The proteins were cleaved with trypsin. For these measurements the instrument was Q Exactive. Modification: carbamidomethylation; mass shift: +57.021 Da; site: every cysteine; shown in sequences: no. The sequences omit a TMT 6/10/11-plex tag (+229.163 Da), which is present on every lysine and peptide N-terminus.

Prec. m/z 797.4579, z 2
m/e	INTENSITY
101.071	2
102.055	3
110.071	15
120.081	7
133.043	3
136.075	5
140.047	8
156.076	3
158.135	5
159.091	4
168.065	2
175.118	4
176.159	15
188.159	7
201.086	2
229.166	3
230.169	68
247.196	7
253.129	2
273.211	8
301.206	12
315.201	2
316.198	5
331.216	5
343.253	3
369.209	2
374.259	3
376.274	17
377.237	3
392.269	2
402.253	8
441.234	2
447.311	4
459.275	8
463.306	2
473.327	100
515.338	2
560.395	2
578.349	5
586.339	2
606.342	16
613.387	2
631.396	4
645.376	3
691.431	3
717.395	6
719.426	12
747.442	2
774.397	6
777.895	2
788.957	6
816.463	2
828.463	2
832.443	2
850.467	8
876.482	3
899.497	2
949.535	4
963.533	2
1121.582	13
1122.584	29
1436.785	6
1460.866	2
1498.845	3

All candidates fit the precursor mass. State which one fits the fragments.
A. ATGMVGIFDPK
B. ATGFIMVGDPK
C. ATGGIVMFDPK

Candidate B. Per candidate, the matched b and y ions number 6 for A, 11 for B and 6 for C.

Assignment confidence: 0.99
Peak identities: 376.274 [y1] | 473.327 [y2] | 645.376 [y4] | 301.206 [b1] | 402.253 [b2] | 459.275 [b3] | 606.342 [b4] | 719.426 [b5] | 850.467 [b6] | 949.535 [b7] | 1121.582 [b9] | 273.211 [a1] | 374.259 [a2] | 578.349 [a4] | 691.431 [a5] | 120.081 [imm. F] | 230.169 [whole tag]